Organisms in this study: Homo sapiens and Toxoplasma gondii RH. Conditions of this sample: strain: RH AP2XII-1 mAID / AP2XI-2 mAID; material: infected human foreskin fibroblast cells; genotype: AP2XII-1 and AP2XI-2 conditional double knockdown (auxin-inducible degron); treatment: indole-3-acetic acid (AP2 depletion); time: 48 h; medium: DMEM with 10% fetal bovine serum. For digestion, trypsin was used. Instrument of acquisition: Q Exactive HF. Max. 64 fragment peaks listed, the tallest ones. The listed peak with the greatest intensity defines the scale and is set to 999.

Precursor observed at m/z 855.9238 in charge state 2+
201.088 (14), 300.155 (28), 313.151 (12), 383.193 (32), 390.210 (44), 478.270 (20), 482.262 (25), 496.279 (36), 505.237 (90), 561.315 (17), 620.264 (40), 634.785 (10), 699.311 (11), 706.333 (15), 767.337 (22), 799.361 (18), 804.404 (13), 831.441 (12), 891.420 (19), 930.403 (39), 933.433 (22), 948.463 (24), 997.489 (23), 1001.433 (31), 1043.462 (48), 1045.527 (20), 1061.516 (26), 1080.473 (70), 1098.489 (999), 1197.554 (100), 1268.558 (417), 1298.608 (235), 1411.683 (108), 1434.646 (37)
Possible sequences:
#1 EAVITVPAYFN(deam)DSQR (confident, 99%)
Modified residues: deamidation on N11 | Molecular formula: C76H115N19O26 | Calculated mass: 1709.8261 Da | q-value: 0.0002 | Protein's organism: Toxoplasma gondii | Measured neutral mass: 1709.833 Da
Fragment matches:
mz,ion
201.088,b2
300.155,b3
390.210,y3
496.279,b5-H2O
505.237,y4
620.264,y5
767.337,y6
930.403,y7
1001.433,y8
1080.473,y9-H2O
1098.489,y9
1197.554,y10
1298.608,y11
1411.683,y12